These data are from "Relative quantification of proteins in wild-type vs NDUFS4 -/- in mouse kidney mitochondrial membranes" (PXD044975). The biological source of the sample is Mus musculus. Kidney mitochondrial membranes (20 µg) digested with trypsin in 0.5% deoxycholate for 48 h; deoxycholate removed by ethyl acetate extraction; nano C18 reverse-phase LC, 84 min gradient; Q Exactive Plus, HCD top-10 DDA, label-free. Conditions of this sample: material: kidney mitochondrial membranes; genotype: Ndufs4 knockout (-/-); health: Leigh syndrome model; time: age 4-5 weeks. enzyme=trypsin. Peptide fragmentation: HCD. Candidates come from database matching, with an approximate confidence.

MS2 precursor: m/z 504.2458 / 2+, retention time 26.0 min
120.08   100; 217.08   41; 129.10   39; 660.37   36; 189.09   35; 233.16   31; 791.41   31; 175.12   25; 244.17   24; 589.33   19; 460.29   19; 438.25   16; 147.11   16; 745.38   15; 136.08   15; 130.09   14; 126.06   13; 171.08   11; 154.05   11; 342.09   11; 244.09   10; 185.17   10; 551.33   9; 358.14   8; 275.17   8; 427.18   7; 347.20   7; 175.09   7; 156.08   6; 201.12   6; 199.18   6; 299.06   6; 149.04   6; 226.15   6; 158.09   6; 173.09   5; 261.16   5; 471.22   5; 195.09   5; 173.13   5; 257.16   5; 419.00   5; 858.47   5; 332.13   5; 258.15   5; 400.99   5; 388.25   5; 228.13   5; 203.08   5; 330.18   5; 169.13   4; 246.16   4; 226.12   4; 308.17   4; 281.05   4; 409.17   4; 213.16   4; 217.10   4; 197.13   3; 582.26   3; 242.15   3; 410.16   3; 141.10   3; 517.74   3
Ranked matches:
#1 SEMAELTAR, 99%
Mods: none
Molecular formula: C40H70N12O16S
Mass error: +1.7 ppm
Intensity explained: 31%
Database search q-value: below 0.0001
Taxon: Mus musculus
Termini: one end was not made by the enzyme
Order not fixed by the main ion series: S1-E2
Peaks accounted for: 158.09 [y1-NH3], 175.12 [y1], 189.09 [a2], 217.08 [b2], 246.16 [y2], 330.18 [y3-NH3], 332.13 [int. EMA], 347.20 [y3], 460.29 [y4], 589.33 [y5], 660.37 [y6], 791.41 [y7]